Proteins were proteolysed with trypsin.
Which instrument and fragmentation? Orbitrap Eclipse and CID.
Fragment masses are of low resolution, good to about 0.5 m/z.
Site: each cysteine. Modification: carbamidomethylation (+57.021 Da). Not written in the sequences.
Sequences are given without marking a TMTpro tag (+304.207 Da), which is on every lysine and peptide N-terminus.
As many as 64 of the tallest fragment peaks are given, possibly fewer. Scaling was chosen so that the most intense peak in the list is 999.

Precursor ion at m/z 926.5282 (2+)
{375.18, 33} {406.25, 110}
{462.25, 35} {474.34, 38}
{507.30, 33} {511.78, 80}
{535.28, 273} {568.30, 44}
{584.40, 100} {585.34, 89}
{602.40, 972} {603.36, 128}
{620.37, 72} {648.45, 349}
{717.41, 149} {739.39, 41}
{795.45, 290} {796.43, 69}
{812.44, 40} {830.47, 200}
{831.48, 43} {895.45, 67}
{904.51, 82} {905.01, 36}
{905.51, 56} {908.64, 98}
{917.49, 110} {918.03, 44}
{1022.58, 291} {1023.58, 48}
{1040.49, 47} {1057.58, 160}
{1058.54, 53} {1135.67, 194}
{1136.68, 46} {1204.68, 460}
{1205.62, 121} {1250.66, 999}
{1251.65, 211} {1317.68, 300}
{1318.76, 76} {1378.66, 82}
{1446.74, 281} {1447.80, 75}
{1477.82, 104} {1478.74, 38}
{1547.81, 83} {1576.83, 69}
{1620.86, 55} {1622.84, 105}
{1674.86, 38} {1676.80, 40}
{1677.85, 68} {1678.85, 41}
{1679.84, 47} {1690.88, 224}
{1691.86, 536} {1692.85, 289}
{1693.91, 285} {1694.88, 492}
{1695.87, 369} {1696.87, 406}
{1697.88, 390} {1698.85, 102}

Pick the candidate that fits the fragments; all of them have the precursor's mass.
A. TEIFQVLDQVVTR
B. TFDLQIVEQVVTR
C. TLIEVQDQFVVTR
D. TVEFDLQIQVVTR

The answer is TEIFQVLDQVVTR, option A. Matches among the b and y ions: 20 for A, 12 for B, 8 for C and 10 for D.

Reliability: firm, 99%
Annotated peaks: 375.18 y3 | 406.25 b1 | 474.34 y4 | 507.30 a2 | 535.28 b2 | 584.40 y5-H2O | 602.40 y5 | 603.36 y5 13C | 620.37 a3 | 648.45 b3 | 717.41 y6 | 795.45 b4 | 796.43 b4 13C | 812.44 y7-H2O | 830.47 y7 | 831.48 y7 13C | 895.45 a5 | 917.49 parent-H2O 2+ | 1022.58 b6 | 1023.58 b6 13C | 1040.49 y9-NH3 | 1057.58 y9 | 1058.54 y9 13C | 1135.67 b7 | 1136.68 b7 13C | 1204.68 y10 | 1205.62 y10 13C | 1250.66 b8 | 1251.65 b8 13C | 1317.68 y11 | 1318.76 y11 13C | 1378.66 b9 | 1446.74 y12 | 1447.80 y12 13C | 1477.82 b10 | 1478.74 b10 13C | 1576.83 b11 | 1677.85 b12 | 1678.85 b12 13C